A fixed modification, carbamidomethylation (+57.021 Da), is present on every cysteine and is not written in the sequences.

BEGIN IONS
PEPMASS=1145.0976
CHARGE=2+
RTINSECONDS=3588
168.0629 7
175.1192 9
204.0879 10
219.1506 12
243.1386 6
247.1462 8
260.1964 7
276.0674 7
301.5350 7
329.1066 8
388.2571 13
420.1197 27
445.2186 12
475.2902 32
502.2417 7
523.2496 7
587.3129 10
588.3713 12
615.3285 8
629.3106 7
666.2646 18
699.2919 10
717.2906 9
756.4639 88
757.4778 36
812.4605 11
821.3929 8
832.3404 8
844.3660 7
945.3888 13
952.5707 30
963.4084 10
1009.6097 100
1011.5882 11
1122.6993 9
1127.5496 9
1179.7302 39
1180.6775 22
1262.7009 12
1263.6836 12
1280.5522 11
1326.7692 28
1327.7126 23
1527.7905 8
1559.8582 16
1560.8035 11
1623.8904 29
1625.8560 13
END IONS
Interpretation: FVSGCDPSIM(ox)GIGPVPAISGALK, 98%
Formula: C101H165N25O31S2 | Explained intensity: 61% | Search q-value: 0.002 | Protein: 3-ketoacyl-CoA thiolase, mitochondrial (ACAA2, P42765) | Protein positions: 283-305 | Neutral mass: 2288.181 Da | Cleavage: one end was not made by the enzyme | Residues the ladder does not order: F1-V2, S3-D6, P7-I9, P14-V15, P16-A17, G20-A21, L22-K23
Ion assignments: y2 (260.1964) | y4 (388.2571) | y5 (475.2902) | y6 (588.3713) | y8 (756.4639) | y10 (952.5707) | y11 (1009.6097) | y12 (1122.6993) | y13 (1179.7302) | y14 (1326.7692) | y17 (1623.8904) | y17++ (812.4605) | b2 (247.1462) | b6 (666.2646) | b9 (963.4084) | b12 (1280.5522) | b8-H2O (832.3404) | a2 (219.1506) | int. CD (276.0674) | int. SGCD (420.1197)

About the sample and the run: The sample material stems from Homo sapiens. Recorded for this sample: material: kidney biopsy, formalin-fixed paraffin-embedded; clinical group: focal segmental glomerulosclerosis (children). The protease used was trypsin. Acquisition details: instrument Q Exactive HF, fragmentation HCD.